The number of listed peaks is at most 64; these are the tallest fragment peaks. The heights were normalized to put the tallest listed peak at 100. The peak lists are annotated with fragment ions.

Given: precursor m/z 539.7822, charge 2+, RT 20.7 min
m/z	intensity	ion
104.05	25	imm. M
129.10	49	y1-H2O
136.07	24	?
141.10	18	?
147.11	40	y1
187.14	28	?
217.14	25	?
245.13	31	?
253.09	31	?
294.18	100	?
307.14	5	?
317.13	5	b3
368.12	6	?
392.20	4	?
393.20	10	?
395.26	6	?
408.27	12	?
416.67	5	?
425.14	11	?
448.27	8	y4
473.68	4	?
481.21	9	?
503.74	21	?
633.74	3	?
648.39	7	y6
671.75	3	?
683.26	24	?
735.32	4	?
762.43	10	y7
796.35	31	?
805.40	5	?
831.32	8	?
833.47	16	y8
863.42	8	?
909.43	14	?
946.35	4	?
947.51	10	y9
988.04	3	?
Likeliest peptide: MNANTVSLTK, probability 0.99
Error: +0.9 ppm; Intensity explained: 27%; Backbone bonds with an ion: 6 of 9; Taxon: Mycolicibacterium smegmatis; Measured neutral mass: 1077.550 Da; Residues whose order the peaks leave open: T5-V6, S7-T9
Probable co-eluting peptide: APILSDSSC[Carbamidomethyl]K (2+, m/z 539.27): y2 307.14, b4 395.26, y4 481.21, y6 683.26, y7 796.35, y8 909.43

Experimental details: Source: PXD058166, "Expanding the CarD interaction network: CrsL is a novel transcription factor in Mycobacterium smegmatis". Derived from Mycolicibacterium smegmatis. Anti-FLAG M2 resin immunoprecipitation from lysates, elution with 3x FLAG peptide, tryptic digestion; nanoLC on Acclaim PepMap100 50 cm column coupled to Orbitrap Fusion Lumos, label-free. Digested with trypsin. Acquisition: HCD on Orbitrap Fusion Lumos.